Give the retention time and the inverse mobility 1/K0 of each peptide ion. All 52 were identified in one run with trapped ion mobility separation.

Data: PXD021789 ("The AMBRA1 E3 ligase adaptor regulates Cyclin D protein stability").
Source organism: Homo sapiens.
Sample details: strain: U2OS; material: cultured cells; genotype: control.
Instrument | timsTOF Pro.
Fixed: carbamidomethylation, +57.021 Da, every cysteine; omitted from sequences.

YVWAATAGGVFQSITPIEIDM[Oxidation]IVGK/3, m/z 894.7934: 38.2 min, 1/K0 1.087
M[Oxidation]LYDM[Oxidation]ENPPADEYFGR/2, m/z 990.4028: 19.3 min, 1/K0 1.162
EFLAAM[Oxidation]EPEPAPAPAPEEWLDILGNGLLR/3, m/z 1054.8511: 42.7 min, 1/K0 1.067
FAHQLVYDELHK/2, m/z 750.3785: 14.3 min, 1/K0 1.079
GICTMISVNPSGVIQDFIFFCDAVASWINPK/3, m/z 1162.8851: 47.1 min, 1/K0 1.126
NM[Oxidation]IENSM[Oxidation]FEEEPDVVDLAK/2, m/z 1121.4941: 22.2 min, 1/K0 1.235
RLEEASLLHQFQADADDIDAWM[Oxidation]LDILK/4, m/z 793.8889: 36.2 min, 1/K0 1.034
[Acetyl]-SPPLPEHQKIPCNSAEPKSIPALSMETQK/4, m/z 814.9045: 26.3 min, 1/K0 1.072
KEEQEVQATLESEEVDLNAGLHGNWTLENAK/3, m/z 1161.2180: 26.7 min, 1/K0 1.140
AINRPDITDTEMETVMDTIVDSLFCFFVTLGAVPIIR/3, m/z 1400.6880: 47.4 min, 1/K0 1.240
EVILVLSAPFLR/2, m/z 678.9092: 33.5 min, 1/K0 0.998
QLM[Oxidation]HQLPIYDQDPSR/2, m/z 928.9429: 15.3 min, 1/K0 1.127
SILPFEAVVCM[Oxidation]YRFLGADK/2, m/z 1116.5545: 38.3 min, 1/K0 1.256
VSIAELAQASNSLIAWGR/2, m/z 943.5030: 34.3 min, 1/K0 1.148
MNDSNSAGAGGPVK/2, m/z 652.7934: 1.6 min, 1/K0 0.930
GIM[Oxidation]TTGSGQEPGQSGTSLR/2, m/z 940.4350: 9.9 min, 1/K0 1.103
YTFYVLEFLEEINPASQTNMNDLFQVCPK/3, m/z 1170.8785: 45.9 min, 1/K0 1.144
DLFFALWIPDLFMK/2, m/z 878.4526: 47.0 min, 1/K0 1.117
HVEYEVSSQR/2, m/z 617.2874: 4.8 min, 1/K0 0.906
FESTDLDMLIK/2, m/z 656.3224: 24.8 min, 1/K0 0.956
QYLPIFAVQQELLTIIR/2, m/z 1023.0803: 45.0 min, 1/K0 1.204
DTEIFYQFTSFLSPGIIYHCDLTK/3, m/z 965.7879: 39.2 min, 1/K0 1.050
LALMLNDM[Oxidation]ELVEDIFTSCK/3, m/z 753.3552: 39.4 min, 1/K0 0.992
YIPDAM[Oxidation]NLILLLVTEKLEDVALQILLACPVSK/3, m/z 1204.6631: 47.1 min, 1/K0 1.212
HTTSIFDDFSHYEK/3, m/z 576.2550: 19.9 min, 1/K0 0.887
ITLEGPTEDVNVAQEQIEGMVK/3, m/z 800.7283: 28.1 min, 1/K0 1.005
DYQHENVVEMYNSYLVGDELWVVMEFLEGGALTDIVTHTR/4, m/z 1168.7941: 47.0 min, 1/K0 1.196
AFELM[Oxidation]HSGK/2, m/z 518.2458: 6.2 min, 1/K0 0.873
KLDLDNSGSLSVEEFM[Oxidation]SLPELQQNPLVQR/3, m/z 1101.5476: 31.2 min, 1/K0 1.100
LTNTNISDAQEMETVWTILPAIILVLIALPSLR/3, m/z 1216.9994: 47.5 min, 1/K0 1.195
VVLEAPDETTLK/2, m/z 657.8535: 17.1 min, 1/K0 0.968
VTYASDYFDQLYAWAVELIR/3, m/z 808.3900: 47.0 min, 1/K0 1.044
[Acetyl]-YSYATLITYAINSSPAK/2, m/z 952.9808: 26.4 min, 1/K0 1.156
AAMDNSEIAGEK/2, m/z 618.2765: 7.0 min, 1/K0 0.919
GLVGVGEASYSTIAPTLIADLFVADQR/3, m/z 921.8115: 42.0 min, 1/K0 1.001
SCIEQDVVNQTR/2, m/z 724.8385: 12.7 min, 1/K0 0.984
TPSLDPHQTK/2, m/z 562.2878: 5.1 min, 1/K0 0.888
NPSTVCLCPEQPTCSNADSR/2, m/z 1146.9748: 14.2 min, 1/K0 1.205
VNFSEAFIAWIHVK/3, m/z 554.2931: 33.6 min, 1/K0 0.873
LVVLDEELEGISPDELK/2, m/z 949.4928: 28.4 min, 1/K0 1.161
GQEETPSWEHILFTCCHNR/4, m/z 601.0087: 22.5 min, 1/K0 0.869
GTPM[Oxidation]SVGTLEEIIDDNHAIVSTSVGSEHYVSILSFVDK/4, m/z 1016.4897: 36.4 min, 1/K0 1.178
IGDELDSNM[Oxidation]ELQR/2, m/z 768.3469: 13.0 min, 1/K0 0.991
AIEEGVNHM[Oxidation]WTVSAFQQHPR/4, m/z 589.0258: 18.1 min, 1/K0 0.884
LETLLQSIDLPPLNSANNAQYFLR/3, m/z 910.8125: 37.1 min, 1/K0 1.029
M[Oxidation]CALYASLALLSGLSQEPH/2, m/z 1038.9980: 35.8 min, 1/K0 1.224
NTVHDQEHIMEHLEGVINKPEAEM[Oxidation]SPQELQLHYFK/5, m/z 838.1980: 24.0 min, 1/K0 1.059
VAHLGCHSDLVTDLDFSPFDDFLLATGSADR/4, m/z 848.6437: 36.1 min, 1/K0 1.016
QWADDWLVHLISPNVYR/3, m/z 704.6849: 35.7 min, 1/K0 0.957
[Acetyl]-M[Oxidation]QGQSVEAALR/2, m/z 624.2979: 16.5 min, 1/K0 0.930
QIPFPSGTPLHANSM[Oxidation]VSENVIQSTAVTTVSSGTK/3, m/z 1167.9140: 25.4 min, 1/K0 1.168
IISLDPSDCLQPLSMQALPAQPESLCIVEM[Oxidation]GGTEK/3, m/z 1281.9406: 33.9 min, 1/K0 1.161